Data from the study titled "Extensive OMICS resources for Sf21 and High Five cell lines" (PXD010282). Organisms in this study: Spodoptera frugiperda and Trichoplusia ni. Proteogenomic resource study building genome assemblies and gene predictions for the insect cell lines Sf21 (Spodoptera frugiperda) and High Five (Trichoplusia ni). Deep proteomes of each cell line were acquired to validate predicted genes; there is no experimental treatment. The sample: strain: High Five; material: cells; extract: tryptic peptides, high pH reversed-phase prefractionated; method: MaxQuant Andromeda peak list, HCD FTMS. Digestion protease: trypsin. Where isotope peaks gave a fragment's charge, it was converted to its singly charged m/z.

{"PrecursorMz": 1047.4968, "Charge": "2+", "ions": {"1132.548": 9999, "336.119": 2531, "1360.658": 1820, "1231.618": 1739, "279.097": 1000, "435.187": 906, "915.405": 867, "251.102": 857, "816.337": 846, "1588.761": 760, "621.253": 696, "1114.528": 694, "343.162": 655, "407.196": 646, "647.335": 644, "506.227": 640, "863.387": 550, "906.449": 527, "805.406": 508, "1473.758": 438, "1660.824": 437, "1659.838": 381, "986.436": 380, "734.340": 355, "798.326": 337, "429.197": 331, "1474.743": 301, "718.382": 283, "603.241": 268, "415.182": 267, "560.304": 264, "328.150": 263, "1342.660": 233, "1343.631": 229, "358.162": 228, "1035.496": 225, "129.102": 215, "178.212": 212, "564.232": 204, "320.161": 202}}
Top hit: DYGVADIEVPETSASNEVAK
Confidence in the match: 99%
Alternative assignments: none
Theoretical neutral mass: 2092.9801 Da; Error: -0.5 ppm; Matched intensity: 88%; Bond coverage: 14 of 19; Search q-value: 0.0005; Source protein: Immunoglobulin-binding protein 1 (LOC113496598, A0A7E5VU46); Position in protein: 121-140; Species: Trichoplusia ni; Precursor neutral mass: 2092.979 Da
Fragment annotation: 1132.548 = y11 | 336.119 = b3 | 1360.658 = y13 | 1231.618 = y12 | 279.097 = b2 | 435.187 = b4 | 251.102 = a2 | 1588.761 = y15 | 621.253 = b6 | 1114.528 = y11-H2O | 343.162 = internal NEV | 407.196 = a4 | 647.335 = y6 | 506.227 = b5 | 863.387 = b8 | 906.449 = y9 | 805.406 = y8 | 1473.758 = y14 | 734.340 = b7 | 429.197 = internal ADIE | 718.382 = y7 | 603.241 = b6-H2O | 415.182 = internal PETS | 560.304 = y5 | 328.150 = internal PET | 1342.660 = y13-H2O | 1343.631 = y13-NH3 | 358.162 = internal DIE | 1035.496 = y10 | 129.102 = y1-H2O | 320.161 = internal YGV